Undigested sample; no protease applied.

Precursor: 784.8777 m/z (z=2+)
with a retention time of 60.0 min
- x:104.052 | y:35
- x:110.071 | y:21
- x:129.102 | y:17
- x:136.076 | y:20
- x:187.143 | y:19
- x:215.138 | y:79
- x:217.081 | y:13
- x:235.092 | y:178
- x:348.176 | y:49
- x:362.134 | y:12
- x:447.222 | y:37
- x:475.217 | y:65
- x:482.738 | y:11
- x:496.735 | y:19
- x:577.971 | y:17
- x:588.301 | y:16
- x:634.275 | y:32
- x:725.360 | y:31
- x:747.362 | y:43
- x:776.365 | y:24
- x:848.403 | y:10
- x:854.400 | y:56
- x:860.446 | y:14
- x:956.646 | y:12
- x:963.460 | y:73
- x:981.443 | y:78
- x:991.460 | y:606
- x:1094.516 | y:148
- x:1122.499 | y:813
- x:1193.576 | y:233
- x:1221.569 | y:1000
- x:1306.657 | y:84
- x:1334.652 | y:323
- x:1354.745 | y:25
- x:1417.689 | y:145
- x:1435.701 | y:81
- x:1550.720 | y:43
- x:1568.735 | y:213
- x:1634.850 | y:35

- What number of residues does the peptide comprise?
  It has 13 residues.

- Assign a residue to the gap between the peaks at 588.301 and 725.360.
  Spacing 137.059 -> histidine (H), residue mass 137.059.

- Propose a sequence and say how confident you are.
  (-17.03)-QSYLIHEHMVITD - 99%

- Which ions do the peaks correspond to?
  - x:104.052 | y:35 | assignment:Imm-M
- x:110.071 | y:21 | assignment:Imm-H
- x:129.102 | y:17 | assignment:none
- x:136.076 | y:20 | assignment:Imm-Y
- x:187.143 | y:19 | assignment:int. IT-CO
- x:215.138 | y:79 | assignment:int. IT
- x:217.081 | y:13 | assignment:y2-H2O
- x:235.092 | y:178 | assignment:y2
- x:348.176 | y:49 | assignment:y3
- x:362.134 | y:12 | assignment:b3
- x:447.222 | y:37 | assignment:a4
- x:475.217 | y:65 | assignment:b4
- x:482.738 | y:11 | assignment:none
- x:496.735 | y:19 | assignment:none
- x:577.971 | y:17 | assignment:none
- x:588.301 | y:16 | assignment:b5
- x:634.275 | y:32 | assignment:none
- x:725.360 | y:31 | assignment:b6
- x:747.362 | y:43 | assignment:none
- x:776.365 | y:24 | assignment:prec-NH3^2+
- x:848.403 | y:10 | assignment:none
- x:854.400 | y:56 | assignment:b7
- x:860.446 | y:14 | assignment:none
- x:956.646 | y:12 | assignment:none
- x:963.460 | y:73 | assignment:a8
- x:981.443 | y:78 | assignment:y8
- x:991.460 | y:606 | assignment:b8
- x:1094.516 | y:148 | assignment:none
- x:1122.499 | y:813 | assignment:b9
- x:1193.576 | y:233 | assignment:a10
- x:1221.569 | y:1000 | assignment:b10
- x:1306.657 | y:84 | assignment:a11
- x:1334.652 | y:323 | assignment:b11
- x:1354.745 | y:25 | assignment:none
- x:1417.689 | y:145 | assignment:b12-H2O
- x:1435.701 | y:81 | assignment:b12
- x:1550.720 | y:43 | assignment:none
- x:1568.735 | y:213 | assignment:prec
- x:1634.850 | y:35 | assignment:none

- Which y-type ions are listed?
  y2, y3 and y8.

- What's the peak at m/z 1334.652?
  Assignment for m/z 1334.652: b11, i.e. the first 11 residues (QSYLIHEHMVI), charge 1+.

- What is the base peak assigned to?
  m/z 1221.569 = b10; the first 10 residues (QSYLIHEHMV), charge 1+.

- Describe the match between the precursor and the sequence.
  By calculation the m/z is 784.8743, which means an error of +4.3 ppm.